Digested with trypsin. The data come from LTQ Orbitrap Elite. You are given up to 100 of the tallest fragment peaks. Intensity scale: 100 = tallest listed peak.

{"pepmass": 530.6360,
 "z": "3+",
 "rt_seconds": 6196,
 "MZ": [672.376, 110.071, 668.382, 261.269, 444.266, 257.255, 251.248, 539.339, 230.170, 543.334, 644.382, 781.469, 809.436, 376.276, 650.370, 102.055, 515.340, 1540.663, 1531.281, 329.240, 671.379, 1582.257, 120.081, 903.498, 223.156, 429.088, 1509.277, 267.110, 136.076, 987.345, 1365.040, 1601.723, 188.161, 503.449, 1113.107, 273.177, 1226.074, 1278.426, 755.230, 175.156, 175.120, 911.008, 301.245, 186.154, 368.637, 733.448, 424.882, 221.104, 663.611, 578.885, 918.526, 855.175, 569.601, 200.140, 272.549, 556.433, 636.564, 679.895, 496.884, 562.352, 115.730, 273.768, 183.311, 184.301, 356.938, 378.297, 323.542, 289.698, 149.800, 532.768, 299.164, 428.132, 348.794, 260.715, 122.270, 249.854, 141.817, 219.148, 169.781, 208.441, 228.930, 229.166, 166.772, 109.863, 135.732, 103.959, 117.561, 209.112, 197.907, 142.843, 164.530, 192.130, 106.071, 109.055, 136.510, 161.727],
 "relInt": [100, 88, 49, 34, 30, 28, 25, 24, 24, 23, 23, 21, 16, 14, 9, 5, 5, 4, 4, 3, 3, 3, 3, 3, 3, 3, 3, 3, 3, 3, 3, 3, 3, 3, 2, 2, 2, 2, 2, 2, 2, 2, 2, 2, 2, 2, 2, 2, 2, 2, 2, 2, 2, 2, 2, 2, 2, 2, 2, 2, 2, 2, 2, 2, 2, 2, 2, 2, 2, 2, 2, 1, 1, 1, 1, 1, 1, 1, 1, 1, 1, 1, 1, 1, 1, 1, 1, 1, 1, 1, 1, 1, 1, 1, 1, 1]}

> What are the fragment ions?
376.276: y1, 539.339: y2, 668.382: y3, 781.469: y4, 918.526: y5, 329.240: b1, 444.266: b2, 543.334: b3, 672.376: b4, 809.436: b5, 650.370: y3-18, 301.245: a1, 515.340: a3, 644.382: a4, 267.110: internal EH, 102.055: imm. E, 110.071: imm. H, 136.076: imm. Y, 230.170: whole tag

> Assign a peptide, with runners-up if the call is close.
[+229.1629]-VDVEHIEYK[+229.1629]
Chance of being right: 0.99

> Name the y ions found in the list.
y1, y2, y3, y4 and y5.